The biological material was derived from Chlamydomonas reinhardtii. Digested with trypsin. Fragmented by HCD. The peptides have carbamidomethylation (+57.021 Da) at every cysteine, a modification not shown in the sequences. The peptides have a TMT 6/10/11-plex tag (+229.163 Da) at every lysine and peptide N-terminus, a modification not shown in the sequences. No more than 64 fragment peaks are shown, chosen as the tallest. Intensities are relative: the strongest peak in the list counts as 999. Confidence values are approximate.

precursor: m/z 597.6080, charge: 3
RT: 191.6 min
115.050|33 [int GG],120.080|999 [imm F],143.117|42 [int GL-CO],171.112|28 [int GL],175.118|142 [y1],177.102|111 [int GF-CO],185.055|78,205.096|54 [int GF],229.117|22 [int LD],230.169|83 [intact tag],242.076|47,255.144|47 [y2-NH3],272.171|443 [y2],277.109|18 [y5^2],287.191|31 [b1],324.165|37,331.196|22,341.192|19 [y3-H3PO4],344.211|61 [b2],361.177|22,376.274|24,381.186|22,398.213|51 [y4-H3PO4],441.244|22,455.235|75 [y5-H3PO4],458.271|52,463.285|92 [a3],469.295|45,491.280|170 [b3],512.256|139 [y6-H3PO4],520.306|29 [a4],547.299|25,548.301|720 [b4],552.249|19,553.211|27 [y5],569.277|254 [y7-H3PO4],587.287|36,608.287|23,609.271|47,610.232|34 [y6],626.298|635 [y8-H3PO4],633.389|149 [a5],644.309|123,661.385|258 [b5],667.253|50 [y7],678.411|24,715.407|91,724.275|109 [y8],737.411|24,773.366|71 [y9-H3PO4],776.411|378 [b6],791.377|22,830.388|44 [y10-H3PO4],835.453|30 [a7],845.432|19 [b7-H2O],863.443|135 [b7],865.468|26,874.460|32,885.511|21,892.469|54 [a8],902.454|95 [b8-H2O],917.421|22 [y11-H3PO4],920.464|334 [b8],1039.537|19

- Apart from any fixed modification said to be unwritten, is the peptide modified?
  Yes, report phosphorylation on S15.

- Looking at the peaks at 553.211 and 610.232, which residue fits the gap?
  The gap amounts to 57.021; the matching residue is glycine (G) at residue mass 57.021.

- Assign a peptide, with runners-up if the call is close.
  GGFGLDSGFGGGGGS(+79.97)PR
Estimated confidence: 0.99

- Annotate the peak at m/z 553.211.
  Peak m/z 553.211 -> y5: the last 5 residues (GGSPR), charge 1+.